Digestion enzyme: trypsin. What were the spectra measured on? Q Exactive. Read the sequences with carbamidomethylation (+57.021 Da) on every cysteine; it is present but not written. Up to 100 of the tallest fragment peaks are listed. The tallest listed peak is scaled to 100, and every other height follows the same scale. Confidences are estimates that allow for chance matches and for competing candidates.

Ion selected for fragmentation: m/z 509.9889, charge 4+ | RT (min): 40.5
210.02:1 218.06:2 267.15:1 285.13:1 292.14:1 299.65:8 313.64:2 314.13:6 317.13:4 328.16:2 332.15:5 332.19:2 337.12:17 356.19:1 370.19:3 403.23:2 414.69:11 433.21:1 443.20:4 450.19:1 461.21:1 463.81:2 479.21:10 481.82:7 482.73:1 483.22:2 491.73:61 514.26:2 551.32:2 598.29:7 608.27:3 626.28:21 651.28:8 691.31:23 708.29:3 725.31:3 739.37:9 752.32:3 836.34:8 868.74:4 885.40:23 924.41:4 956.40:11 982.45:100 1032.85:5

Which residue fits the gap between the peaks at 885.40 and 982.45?
Measured gap 97.05 versus residue mass 97.05: a match to proline (P).

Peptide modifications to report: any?
None.

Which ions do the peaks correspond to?
332.19 = y3; 403.23 = y4; 691.31 = y6; 414.69 = y7++; 885.40 = y8; 443.20 = y8++; 982.45 = y9; 491.73 = y9++; 328.16 = y9+++; 332.15 = b3; 479.21 = b4; 626.28 = b5; 313.64 = b5++; 739.37 = b6; 370.19 = b6++; 450.19 = b7++; 956.40 = b8; 514.26 = y5-NH3; 483.22 = y9-NH3++; 314.13 = b3-H2O; 461.21 = b4-H2O; 608.27 = b5-H2O; 598.29 = a5; 218.06 = CG internal; 285.13 = HF internal; 292.14 = PGH internal; 317.13 = CGV internal

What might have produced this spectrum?
GHHFFLCGVPGHCQAGQK
Posterior probability: 99%
Also possible: none found

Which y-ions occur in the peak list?
y3, y4, y6, y7, y8 and y9.